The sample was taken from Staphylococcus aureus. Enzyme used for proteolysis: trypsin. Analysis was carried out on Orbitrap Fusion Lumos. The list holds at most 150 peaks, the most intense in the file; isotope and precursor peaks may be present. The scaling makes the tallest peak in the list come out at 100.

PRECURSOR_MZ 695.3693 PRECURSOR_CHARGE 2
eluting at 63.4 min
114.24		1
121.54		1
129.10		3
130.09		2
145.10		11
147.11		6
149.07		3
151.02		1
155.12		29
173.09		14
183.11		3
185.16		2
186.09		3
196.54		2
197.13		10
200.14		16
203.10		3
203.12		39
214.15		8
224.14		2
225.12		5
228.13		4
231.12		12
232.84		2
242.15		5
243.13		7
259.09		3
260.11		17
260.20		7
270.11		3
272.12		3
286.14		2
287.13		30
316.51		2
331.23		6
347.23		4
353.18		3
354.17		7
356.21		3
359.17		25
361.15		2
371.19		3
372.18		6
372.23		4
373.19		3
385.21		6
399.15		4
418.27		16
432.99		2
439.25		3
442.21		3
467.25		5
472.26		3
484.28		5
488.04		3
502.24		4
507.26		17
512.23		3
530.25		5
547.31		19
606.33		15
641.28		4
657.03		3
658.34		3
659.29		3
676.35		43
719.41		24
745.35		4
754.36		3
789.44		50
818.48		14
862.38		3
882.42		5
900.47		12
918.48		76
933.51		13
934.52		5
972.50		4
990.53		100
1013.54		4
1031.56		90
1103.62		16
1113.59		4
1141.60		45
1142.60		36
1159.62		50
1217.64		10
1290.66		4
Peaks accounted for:
- 129.10: y(1)-H2O
- 130.09: y(1)-NH3
- 147.11: y(1)
- 203.12: a(2)
- 214.15: QL-CO internal
- 225.12: LE-H2O internal
- 231.12: b(2)
- 242.15: QL internal
- 243.13: LE internal
- 259.09: EE internal
- 260.11: MQ internal
- 260.20: y(2)
- 331.23: y(3)
- 353.18: QLE-H2O internal
- 354.17: EIE-H2O internal
- 359.17: b(3)
- 371.19: QLE internal
- 372.18: EIE internal
- 373.19: MQL internal
- 418.27: y(4)
- 472.26: b(4)
- 484.28: QLEI internal
- 547.31: y(5)
- 658.34: y(6)-H2O
- 676.35: y(6)
- 789.44: y(7)
- 900.47: y(8)-H2O
- 918.48: y(8)
- 1031.56: y(9)
- 1141.60: y(10)-H2O
- 1142.60: y(10)-H2O isotope
- 1159.62: y(10)
- 1290.66: y(11)
Leading candidate: VMQLEIEESALK (prob. 99%)
Molecular formula: C60H104N14O21S | Explained intensity: 58% | Bonds covered: 11 of 11 | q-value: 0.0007 | Protein match: Chaperone protein ClpB (clpB, Q99VB5) | Order not shown by the fragments: none
Looks chimeric with: TANIGDVIVC(+57.02)TVK, charge 2, m/z 695.37; its peaks: b(2) 173.09, b(3) 287.13, y(3) 347.23, y(4) 507.26, y(5) 606.33, y(6) 719.41, y(7) 818.48, y(8) 933.51, y(9) 990.53, y(10) 1103.62